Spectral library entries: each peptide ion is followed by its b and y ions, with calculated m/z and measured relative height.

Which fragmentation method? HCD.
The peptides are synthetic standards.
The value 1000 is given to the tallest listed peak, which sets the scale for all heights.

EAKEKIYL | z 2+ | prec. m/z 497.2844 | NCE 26
132.1019|280 <y1>
201.0870|60 <b2>
295.1652|1000 <y2>
329.1819|30 <b3>
397.2445|340 <y6^2>
408.2493|40 <y3>
431.7371|320 <b7^2>
432.7631|550 <y7^2>
458.2245|60 <b4>
536.3442|110 <y4>
586.3195|100 <b5>
665.3868|280 <y5>
699.4036|330 <b6>
793.4818|250 <y6>
862.4669|160 <b7>
864.5189|30 <y7>

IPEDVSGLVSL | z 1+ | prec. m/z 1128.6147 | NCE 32
211.1441|120 <b2>
219.1339|40 <y2>
318.2024|30 <y3>
340.1867|80 <b3>
455.2137|540 <b4>
554.2820|370 <b5>
641.3141|170 <b6>
698.3356|1000 <b7>
811.4196|390 <b8>
910.4880|190 <b9>
997.5201|50 <b10>
1015.5306|60 <y10>

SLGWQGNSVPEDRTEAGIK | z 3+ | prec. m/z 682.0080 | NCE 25
147.1128|30 <y1>
201.1234|200 <b2>
258.1448|90 <b3>
387.7271|20 <y7^2>
388.2554|30 <y4>
444.2242|110 <b4>
445.2405|30 <y8^2>
558.2882|310 <y10^2>
572.2827|60 <b5>
607.8224|50 <y11^2>
651.3384|90 <y12^2>
708.3599|110 <y13^2>
736.8706|1000 <y14^2>
774.4468|10 <y7>
800.8999|800 <y15^2>
893.9396|140 <y16^2>
922.4503|1000 <y17^2>
929.4476|10 <b9>
1115.5691|100 <y10>

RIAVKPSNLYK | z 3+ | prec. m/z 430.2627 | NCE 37
147.1128|500 <y1>
270.1924|150 <b2>
310.1761|410 <y2>
333.2265|70 <b6^2>
341.2296|880 <b3>
361.1976|170 <y6^2>
376.7425|30 <b7^2>
423.2602|210 <y3>
425.2451|250 <y7^2>
433.7640|50 <b8^2>
440.2980|1000 <b4>
490.3060|40 <b9^2>
537.3031|130 <y4>
566.8398|30 <y10^2>
568.3929|640 <b5>
624.3351|360 <y5>
721.3879|370 <y6>
849.4828|20 <y7>
866.5207|30 <b8>

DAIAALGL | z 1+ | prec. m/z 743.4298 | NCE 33
132.1019|10 <y1>
187.0713|110 <b2>
189.1234|90 <y2>
300.1554|720 <b3>
302.2074|110 <y3>
371.1925|1000 <b4>
373.2445|40 <y4>
442.2296|990 <b5>
444.2816|30 <y5>
555.3137|70 <b6>
612.3351|50 <b7>

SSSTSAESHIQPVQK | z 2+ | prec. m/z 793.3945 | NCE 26
147.1128|100 <y1>
175.0713|60 <b2>
262.1034|10 <b3>
275.1714|230 <y2>
363.1510|10 <b4>
374.2398|30 <y3>
450.1831|30 <b5>
468.7667|10 <y8^2>
471.2926|1000 <y4>
521.2202|30 <b6>
533.2880|20 <y9^2>
558.2518|30 <b11^2>
568.8066|40 <y10^2>
599.3511|200 <y5>
606.7782|40 <b12^2>
612.3226|120 <y11^2>
650.2628|40 <b7>
656.3124|30 <b13^2>
662.8464|160 <y12^2>
706.3624|220 <y13^2>
712.4352|160 <y6>
720.3417|40 <b14^2>
737.2948|30 <b8>
749.8784|30 <y14^2>
849.4941|160 <y7>
874.3537|150 <b9>
936.5261|280 <y8>
987.4378|260 <b10>
1065.5687|200 <y9>
1115.4963|730 <b11>
1136.6058|140 <y10>
1212.5491|20 <b12>
1223.6378|130 <y11>
1311.6176|250 <b13>
1324.6855|40 <y12>
1411.7175|20 <y13>
1439.6761|100 <b14>